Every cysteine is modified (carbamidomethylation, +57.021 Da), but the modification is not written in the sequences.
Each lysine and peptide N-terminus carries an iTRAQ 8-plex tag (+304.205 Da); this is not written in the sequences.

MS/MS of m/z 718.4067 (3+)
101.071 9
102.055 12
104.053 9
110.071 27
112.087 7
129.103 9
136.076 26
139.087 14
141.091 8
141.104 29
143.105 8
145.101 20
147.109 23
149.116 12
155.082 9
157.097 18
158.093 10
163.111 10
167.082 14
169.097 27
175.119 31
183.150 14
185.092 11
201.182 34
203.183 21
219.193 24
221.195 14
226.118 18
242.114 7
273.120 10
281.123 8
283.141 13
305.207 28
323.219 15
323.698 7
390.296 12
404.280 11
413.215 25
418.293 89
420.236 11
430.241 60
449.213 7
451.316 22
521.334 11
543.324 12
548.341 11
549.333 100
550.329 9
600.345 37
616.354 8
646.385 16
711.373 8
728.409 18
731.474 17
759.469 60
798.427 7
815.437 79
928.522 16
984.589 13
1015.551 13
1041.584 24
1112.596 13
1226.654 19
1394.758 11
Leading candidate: IMPLPAGGPSISQGLPASR - firm
Modifications: only the fixed ones; Monoisotopic mass: 2152.1981 Da; Precursor error: +0.1 ppm; Neutral mass: 2152.198 Da; Order not fixed by the main ion series: P5-A6, P16-S18
Peak assignments:
175.12: y1
430.24: y4
543.32: y5
600.35: y6
728.41: y7
815.44: y8
928.52: y9
1015.55: y10
1112.60: y11
1226.65: y13
1394.76: y15
418.29: b1
549.33: b2
646.39: b3
759.47: b4
984.59: b7
158.09: y1-NH3
413.22: y4-NH3
711.37: y7-NH3
390.30: a1
521.33: a2
731.47: a4
155.08: internal GP
157.10: internal PS-CO
167.08: internal PS-H2O
169.10: internal PA
185.09: internal PS
226.12: internal PAG
242.11: internal GPS
273.12: internal SQG
283.14: internal PAGG
101.07: immonium Q
104.05: immonium M
112.09: immonium R-NH3

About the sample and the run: The sample was prepared from Capra hircus. Experimental condition: strain: Anhui white goat; material: ovary; itraq mix: prepubertal and pubertal ovaries. The digesting enzyme was trypsin. The instrument was Q Exactive HF.